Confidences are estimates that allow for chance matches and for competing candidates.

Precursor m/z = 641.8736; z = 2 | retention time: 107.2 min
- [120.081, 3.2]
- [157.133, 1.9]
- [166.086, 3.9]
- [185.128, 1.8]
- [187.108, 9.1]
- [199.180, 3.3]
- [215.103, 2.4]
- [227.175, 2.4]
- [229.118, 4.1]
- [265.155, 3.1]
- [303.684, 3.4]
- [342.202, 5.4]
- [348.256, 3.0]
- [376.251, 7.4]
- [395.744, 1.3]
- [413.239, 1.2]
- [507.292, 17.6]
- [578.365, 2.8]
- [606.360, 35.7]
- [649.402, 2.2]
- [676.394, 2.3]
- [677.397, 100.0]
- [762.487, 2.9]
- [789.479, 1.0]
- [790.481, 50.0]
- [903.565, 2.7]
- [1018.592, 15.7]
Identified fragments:
y1: 166.086
y2: 265.155
b1: 376.251
b2: 507.292
b3: 606.360
b4: 677.397
b5: 790.481
b6: 903.565
b7: 1018.592
a1: 348.256
a3: 578.365
a4: 649.402
a5: 762.487
int(AL-CO): 157.133
int(AL): 185.128
int(DV-CO): 187.108
int(LI-CO): 199.180
int(DV): 215.103
int(LI): 227.175
int(ID): 229.118
int(LID): 342.202
int(ALID): 413.239
F immonium: 120.081
Suggested sequence: (tmtpro)-AMVALIDVF [firm]
Modified residues: a TMTpro tag on the N-terminus; Formula: C54[13C]7H100N10[15N]2O15S; Calculated mass: 1281.7327 Da; Error: -0.1 ppm; Share of listed intensity explained: 97%; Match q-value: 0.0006; Taxon: Rattus norvegicus; Measured neutral mass: 1281.733 Da; Specificity: one end was not made by the enzyme

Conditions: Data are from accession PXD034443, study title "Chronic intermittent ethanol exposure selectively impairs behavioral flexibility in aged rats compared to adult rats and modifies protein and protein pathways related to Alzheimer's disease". Source species: Rattus norvegicus. Conditions of this sample: material: hippocampus; time: aged (70 weeks old at start); tmt mix: ethanol gavage and water gavage rats; fraction: 11. The enzyme used for digestion was trypsin. For these measurements the instrument was Q Exactive HF.